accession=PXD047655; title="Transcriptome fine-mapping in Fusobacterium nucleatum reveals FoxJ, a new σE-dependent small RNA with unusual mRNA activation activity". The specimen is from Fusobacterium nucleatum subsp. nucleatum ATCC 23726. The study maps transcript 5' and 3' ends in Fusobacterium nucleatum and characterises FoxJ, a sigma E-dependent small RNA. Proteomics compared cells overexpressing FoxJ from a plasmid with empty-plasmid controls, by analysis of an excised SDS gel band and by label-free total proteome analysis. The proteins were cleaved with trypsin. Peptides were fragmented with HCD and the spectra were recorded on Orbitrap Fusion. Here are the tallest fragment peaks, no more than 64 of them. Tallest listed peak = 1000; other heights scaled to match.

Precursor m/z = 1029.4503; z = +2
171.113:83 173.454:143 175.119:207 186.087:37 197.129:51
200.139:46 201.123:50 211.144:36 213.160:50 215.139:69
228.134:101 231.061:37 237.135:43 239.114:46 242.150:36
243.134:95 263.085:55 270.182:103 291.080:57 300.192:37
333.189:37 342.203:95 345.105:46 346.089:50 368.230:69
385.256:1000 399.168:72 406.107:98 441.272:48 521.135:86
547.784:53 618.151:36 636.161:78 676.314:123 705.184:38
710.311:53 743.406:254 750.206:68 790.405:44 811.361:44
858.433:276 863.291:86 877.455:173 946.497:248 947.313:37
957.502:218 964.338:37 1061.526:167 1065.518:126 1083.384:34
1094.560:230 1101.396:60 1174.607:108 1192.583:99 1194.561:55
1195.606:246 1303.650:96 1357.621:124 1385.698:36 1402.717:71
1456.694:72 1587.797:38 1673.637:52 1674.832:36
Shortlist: {"C[+39.9949]FDDDNITHVDGSVDPLR": 0.75}
Observed mass: 2056.886 Da
Assignments:
* 175.119 = y1+
* 197.129 = internal IT-H2O
* 200.139 = internal NI-CO
* 211.144 = internal PL
* 215.139 = internal IT
* 228.134 = internal NI
* 231.061 = internal DD
* 237.135 = internal HV
* 239.114 = internal TH
* 263.085 = a2+
* 291.080 = b2+
* 345.105 = internal DDN
* 346.089 = internal DDD
* 368.230 = y3-NH3+
* 385.256 = y3+
* 406.107 = b3+
* 521.135 = b4+
* 547.784 = y10++
* 618.151 = b5-H2O+
* 636.161 = b5+
* 743.406 = y7+
* 750.206 = b6+
* 858.433 = y8+
* 863.291 = b7+
* 947.313 = b8-NH3+
* 957.502 = y9+
* 964.338 = b8+
* 1083.384 = b9-H2O+
* 1094.560 = y10+
* 1101.396 = b9+
* 1195.606 = y11+
* 1673.637 = b15+